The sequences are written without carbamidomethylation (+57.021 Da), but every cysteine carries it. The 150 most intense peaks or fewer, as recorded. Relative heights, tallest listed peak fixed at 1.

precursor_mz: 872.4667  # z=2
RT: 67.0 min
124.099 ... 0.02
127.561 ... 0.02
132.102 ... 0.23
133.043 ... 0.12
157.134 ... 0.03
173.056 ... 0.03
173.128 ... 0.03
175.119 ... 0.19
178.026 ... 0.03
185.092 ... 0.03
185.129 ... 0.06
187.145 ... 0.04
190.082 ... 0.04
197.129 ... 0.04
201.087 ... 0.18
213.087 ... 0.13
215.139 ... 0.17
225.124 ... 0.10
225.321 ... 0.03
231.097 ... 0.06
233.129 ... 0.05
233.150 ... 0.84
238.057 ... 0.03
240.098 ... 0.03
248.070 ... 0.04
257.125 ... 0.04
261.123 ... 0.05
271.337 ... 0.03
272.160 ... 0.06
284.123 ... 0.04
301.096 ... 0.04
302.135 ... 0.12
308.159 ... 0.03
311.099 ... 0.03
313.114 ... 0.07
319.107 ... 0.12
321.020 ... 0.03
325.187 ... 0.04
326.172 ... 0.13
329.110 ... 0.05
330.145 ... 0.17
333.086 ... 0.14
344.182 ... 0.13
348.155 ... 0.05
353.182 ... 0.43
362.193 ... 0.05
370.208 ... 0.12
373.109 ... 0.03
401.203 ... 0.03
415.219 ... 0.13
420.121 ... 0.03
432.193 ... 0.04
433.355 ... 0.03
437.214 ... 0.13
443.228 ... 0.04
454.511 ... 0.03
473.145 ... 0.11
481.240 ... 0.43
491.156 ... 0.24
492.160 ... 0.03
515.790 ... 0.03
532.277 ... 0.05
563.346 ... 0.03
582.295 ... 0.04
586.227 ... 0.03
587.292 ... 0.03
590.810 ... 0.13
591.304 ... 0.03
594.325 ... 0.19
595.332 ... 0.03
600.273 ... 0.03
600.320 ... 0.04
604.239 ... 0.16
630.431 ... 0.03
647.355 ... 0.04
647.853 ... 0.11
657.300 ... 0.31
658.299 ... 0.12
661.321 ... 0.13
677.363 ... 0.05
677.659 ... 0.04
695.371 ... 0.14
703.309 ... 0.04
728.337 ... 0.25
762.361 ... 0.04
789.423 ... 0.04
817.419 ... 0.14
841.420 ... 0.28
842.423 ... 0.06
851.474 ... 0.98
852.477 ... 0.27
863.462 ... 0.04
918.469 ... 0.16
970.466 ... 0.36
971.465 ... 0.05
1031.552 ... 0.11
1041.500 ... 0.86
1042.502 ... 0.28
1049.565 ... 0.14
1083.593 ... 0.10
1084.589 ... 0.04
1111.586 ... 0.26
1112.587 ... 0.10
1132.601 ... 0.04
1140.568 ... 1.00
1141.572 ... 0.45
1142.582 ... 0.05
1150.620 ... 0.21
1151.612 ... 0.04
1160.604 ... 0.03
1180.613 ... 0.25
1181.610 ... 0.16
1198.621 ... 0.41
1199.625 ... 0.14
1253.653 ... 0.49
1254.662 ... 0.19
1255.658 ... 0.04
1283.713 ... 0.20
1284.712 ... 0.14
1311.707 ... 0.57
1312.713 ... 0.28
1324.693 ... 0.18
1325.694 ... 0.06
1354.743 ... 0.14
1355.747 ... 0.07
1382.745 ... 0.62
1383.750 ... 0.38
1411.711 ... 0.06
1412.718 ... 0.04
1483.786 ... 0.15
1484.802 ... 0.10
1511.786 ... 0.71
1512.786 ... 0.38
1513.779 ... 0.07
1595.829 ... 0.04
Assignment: (pyro)-QLQQLTRPYSLAETL
Assignment confidence: 0.99
Runners-up: -
PTMs: cyclisation to pyroglutamate on the N-terminus; Molecular formula: C78H126N20O25; Bonds covered: 12 of 14; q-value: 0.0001; Source protein: Bifunctional arginine dihydrolase/ornithine cyclodeaminase ArgZ (argZ, P74535); Precursor neutral mass: 1742.919 Da
Annotated peaks: b7 at 851.474; y2 at 233.150; b13 at 1511.786; b12 at 1382.745; b11 at 1311.707; b3 at 353.182; b4 at 481.240; b10 at 1198.621; b13 13C at 1512.786; b12 13C at 1383.750; b11 13C at 1312.713; b7 13C at 852.477; b9 at 1111.586; b10-18 at 1180.613; y1 at 132.102; y10 at 1150.620; a11 at 1283.713; b5 at 594.325; AE internal at 201.087; y2-18 at 215.139; PYS-18 internal at 330.145; b10-18 13C at 1181.610; a13 at 1483.786; b10 13C at 1199.625; a12 at 1354.743; a11 13C at 1284.712; y9 at 1049.565; b6 at 695.371; ET-18 internal at 213.087; y3-18 at 344.182; b10-18^2+ at 590.810; PYSLAE internal at 661.321; y4-18 at 415.219; AET internal at 302.135; LQQ internal at 370.208; y9-18 at 1031.552; a9 at 1083.593; b9 13C at 1112.587; a13 13C at 1484.802; b2 at 225.124; b13 13C2 at 1513.779; a12 13C at 1355.747; LA internal at 185.129; SLA internal at 272.160; ET internal at 231.097; PYSLA internal at 532.277; PYS internal at 348.155; y3 at 362.193; PY internal at 261.123; b6-18 at 677.363; PY-28 internal at 233.129; a2 at 197.129; y10-18 at 1132.601; a9 13C at 1084.589; AET-18 internal at 284.123; precursor-18^2+ at 863.462; b11-18^2+ at 647.355; QQ internal at 257.125; a3 at 325.187; LA-28 internal at 157.134; b5 13C at 595.332; SLAE internal at 401.203; b10-17^2+ at 591.304
Probable co-eluting peptide: GDCSAIVAEIAGYFDR (2+), giving b2 at 173.056; y1 at 175.119; b3 at 333.086; b4 at 420.121; y3 at 437.214; b5 at 491.156; b6 at 604.239; y5 at 657.300; b7 at 703.309; y6 at 728.337; y7 at 841.420; y8 at 970.466; y9 at 1041.500; y10 at 1140.568; y11 at 1253.653; y12 at 1324.693

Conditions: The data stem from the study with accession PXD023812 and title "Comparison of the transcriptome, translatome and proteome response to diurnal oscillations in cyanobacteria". Source organism: Synechocystis sp. PCC 6803 substr. GT-I. The sample: strain: PCC 6803 substrain GT-I; material: cells; medium: BG-11; setting: turbidostat photobioreactor, artificial day-night light regime, 7% CO2. Proteolytic enzyme: trypsin. Acquisition details: instrument Q Exactive HF, fragmentation HCD.